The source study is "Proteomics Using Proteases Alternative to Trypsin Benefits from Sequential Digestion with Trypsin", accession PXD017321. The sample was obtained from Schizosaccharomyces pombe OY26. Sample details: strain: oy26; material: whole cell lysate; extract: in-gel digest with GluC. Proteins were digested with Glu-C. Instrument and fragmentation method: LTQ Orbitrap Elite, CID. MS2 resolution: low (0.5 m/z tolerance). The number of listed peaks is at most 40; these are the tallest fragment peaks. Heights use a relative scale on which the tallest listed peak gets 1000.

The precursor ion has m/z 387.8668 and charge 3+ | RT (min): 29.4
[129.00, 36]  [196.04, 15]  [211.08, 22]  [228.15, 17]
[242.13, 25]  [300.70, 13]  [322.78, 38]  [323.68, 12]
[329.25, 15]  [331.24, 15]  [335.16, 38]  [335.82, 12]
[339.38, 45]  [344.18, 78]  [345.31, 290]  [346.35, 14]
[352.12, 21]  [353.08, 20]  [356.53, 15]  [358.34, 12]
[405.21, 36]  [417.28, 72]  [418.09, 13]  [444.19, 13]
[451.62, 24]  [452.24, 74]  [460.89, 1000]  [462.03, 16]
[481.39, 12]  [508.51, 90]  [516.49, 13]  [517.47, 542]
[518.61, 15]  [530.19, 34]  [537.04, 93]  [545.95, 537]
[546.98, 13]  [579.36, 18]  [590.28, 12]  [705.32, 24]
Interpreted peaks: y8(2+) = 460.89; y9(2+) = 517.47; y10(2+) = 545.95; y9(3+) = 345.31; y10-H2O(2+) = 537.04; y6-H2O(2+) = 344.18; y7(2+) = 417.28; b2 = 129.00; y3 = 405.21; b3 = 242.13; y6 = 705.32
Proposed peptides: {"AGISKDGQTRE": 0.99}
Precursor error: +0.0 ppm | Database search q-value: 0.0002 | Order not shown by the fragments: D6-Q8, T9-E11